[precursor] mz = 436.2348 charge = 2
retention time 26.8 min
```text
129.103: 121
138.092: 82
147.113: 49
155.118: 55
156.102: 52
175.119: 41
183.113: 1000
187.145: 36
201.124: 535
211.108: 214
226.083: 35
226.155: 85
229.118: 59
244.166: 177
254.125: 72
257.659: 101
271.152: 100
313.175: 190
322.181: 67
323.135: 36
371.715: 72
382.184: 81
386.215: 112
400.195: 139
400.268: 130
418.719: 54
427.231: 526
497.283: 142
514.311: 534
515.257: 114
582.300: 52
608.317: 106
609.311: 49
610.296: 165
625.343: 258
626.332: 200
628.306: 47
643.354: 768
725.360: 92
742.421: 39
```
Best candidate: EVENRPK 99%
Molecular formula: C36H62N12O13
Calculated monoisotopic mass: 870.4559 Da
Matched intensity: 72%
Order taken from the database: none
Interpreted peaks:
mz,ion
147.113,y1+
244.166,y2+
400.268,y3+
514.311,y4+
257.659,y4++
643.354,y5+
322.181,y5++
742.421,y6+
371.715,y6++
229.118,b2+
628.306,b5+
725.360,b6+
129.103,y1-H2O+
226.155,y2-H2O+
497.283,y4-NH3+
625.343,y5-H2O+
626.332,y5-NH3+
313.175,y5-H2O++
211.108,b2-H2O+
610.296,b5-H2O+
201.124,a2+
427.231,parent-H2O++
271.152,internal NR
382.184,internal ENR-H2O
400.195,internal ENR

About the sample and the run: The sample analysed here came from Homo sapiens. The method of fragmentation was HCD.